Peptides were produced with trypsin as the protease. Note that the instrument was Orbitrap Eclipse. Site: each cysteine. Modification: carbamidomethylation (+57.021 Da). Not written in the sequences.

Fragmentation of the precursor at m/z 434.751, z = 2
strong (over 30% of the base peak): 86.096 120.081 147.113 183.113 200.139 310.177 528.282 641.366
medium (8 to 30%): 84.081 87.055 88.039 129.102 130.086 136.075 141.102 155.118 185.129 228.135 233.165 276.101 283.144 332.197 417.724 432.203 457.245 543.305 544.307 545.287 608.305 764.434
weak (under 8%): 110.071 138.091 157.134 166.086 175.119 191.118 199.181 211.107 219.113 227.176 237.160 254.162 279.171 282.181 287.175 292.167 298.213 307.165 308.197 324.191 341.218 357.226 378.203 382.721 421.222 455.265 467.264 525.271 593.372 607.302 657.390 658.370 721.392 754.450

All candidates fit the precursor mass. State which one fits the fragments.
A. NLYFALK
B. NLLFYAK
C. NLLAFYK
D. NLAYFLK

Final answer: C, NLLAFYK.

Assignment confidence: 99%
Peaks accounted for: L/I immonium (86.096), a2 (200.139), F immonium (120.081), y2 (310.177), y5 (641.366), y4 (528.282), y1 (147.113), y3 (457.245), y1-H2O (129.102), Y immonium (136.075), int. LAF (332.197), K-NH3 immonium (84.081), b2 (228.135), y1-NH3 (130.086), int. LA (185.129), a1 (87.055), int. LL-CO (199.181), y2-H2O (292.167), int. AF (219.113), int. AF-CO (191.118), y6 (754.450), b3 (341.218), b3-NH3 (324.191), int. LA-CO (157.134), int. LLA (298.213), int. LL (227.176), b2-NH3 (211.107)